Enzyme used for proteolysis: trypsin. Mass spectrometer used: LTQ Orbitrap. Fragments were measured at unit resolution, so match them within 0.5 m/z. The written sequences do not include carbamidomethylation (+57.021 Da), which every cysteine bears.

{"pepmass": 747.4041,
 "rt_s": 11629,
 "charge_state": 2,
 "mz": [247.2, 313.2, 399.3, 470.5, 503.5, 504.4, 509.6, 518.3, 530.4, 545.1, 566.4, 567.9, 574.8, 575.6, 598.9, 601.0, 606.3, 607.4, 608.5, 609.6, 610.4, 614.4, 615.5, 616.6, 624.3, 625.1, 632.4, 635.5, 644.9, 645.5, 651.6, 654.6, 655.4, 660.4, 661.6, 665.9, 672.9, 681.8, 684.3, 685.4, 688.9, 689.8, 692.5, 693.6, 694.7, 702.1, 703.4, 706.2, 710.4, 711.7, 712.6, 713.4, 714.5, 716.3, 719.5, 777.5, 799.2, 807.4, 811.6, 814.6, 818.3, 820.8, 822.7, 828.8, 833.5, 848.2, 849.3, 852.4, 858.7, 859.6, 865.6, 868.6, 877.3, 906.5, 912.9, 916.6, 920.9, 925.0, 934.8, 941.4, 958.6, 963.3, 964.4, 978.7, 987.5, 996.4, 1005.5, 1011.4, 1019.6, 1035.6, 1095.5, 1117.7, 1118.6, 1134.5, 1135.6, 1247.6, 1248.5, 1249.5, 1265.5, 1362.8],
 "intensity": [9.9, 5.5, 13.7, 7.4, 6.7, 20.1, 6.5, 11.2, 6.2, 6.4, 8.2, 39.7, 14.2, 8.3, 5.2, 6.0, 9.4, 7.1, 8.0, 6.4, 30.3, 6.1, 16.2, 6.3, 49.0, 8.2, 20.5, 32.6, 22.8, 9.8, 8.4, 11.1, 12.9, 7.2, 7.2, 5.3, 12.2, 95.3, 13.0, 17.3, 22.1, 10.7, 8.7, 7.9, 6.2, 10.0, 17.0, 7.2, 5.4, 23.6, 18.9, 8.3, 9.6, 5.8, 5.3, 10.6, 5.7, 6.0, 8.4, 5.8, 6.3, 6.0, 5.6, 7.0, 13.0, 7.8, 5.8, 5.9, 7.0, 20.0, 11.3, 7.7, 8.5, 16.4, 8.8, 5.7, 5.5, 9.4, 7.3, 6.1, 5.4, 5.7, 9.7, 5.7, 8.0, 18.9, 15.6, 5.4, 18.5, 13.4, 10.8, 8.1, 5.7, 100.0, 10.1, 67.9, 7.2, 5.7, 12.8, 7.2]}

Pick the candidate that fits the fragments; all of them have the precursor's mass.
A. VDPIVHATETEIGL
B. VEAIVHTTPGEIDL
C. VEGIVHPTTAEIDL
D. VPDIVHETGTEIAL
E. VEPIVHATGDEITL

C, that is, VEGIVHPTTAEIDL.

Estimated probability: 99%
Assigned peaks:
| m/z | ion |
|---|---|
| 247.2 | y2 |
| 859.6 | y8 |
| 996.4 | y9 |
| 1095.5 | y10 |
| 1265.5 | y12 |
| 399.3 | b4 |
| 635.5 | b6 |
| 833.5 | b8 |
| 1005.5 | b10 |
| 1134.5 | b11 |
| 567.9 | b11^2 |
| 1247.6 | b12 |
| 1362.8 | b13 |
| 681.8 | b13^2 |
| 714.5 | b7-18 |
| 916.6 | b9-18 |
| 987.5 | b10-18 |
| 624.3 | b12^2 or y12-18^2 |
| 1135.6 | b11 M+1 |
| 1248.5 | b12 M+1 |